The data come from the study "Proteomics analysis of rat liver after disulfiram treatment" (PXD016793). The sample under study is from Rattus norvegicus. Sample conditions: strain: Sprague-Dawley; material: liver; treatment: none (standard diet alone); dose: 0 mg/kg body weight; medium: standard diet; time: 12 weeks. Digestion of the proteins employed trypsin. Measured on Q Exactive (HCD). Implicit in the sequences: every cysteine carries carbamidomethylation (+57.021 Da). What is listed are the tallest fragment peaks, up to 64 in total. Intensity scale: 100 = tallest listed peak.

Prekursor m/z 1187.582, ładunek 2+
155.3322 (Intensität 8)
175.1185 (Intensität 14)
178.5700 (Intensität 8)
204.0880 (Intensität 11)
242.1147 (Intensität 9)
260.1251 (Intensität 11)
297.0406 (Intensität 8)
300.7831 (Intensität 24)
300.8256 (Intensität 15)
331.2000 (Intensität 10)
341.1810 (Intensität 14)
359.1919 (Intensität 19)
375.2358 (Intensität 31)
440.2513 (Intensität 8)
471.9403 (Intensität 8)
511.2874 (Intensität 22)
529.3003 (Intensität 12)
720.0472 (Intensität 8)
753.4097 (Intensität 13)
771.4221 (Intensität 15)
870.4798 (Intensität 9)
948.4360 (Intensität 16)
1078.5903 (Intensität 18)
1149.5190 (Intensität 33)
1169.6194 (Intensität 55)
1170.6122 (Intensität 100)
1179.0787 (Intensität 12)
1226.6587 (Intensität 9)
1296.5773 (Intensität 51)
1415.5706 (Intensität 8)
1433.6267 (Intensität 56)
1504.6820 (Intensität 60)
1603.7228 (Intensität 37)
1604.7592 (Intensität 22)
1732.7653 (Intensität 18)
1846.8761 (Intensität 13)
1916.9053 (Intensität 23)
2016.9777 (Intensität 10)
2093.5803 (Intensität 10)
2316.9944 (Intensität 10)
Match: TGTVVALEVAHFSNGGNTEDLSR
Posterior probability: 0.99
Competing matches: n/a
Modifications: none
Formula: C100H160N30O37
Cleavages seen: 13 of 22
Stretches of unproven order: T1-T3, S13-N14, G15-D20, L21-S22
Fragment matches:
y1 175.1185
y3 375.2358
y9 948.4360
y11 1149.5190
y12 1296.5773
y13 1433.6267
y14 1504.6820
y15 1603.7228
y16 1732.7653
y18 1916.9053
b3 260.1251
b4 359.1919
b6 529.3003
b8 771.4221
b9 870.4798
b11 1078.5903
b3-H2O 242.1147
b4-H2O 341.1810
b5-H2O 440.2513
b6-H2O 511.2874
b8-H2O 753.4097
prec-NH3^2 1179.0787